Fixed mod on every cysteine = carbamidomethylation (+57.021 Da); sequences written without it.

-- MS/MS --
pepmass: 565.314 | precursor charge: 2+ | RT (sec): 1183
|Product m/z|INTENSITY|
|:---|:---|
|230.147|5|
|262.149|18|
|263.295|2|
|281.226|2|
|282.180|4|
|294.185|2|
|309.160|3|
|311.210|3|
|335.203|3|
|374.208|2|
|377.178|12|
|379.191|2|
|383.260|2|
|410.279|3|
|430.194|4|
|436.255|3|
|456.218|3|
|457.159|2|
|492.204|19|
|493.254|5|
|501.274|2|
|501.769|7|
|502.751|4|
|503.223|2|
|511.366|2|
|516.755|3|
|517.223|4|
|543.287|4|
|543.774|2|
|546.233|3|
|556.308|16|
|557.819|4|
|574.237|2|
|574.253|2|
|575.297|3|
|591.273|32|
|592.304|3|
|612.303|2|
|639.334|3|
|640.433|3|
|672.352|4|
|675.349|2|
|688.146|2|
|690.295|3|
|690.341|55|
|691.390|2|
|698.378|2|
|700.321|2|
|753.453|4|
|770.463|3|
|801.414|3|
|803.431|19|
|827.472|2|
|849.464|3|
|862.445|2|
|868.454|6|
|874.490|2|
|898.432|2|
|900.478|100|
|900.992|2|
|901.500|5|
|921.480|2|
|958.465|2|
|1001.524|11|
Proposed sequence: KTPIVVN[+0.9840]DSR (confidence 0.99)
Modified residues: deamidation on N7 | Chemical formula: C48H84N14O17 | Backbone bonds with an ion: 8 of 9 | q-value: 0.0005 | Protein: Multifunctional fatty acid oxidation complex subunit alpha FadJ (CCNA_00074, A0A0H3C4F3) | Location: 496-505 | Taxon: Caulobacter vibrioides | Residues whose order the peaks leave open: S9-R10
Interpreted peaks: 900.478 = y8; 690.341 = y6; 591.273 = y5; 803.431 = y7; 492.204 = y4; 262.149 = y2; 556.308 = prec-H2O++; 377.178 = y3; 1001.524 = y9; 230.147 = b2; 753.453 = b7; 639.334 = int. PIVVN[+0.9840]D

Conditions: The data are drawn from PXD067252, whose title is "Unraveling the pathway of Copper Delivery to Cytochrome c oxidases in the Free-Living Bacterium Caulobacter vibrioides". The sample analysed here came from Caulobacter vibrioides NA1000. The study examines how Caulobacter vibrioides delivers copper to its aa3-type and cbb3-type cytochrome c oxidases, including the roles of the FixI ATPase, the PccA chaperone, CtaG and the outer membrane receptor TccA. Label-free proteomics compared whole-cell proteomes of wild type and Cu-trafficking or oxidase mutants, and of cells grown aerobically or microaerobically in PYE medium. Conditions of this sample: strain: NA1000; material: whole cells. Digestion protease: trypsin. Analysis was carried out on timsTOF Pro.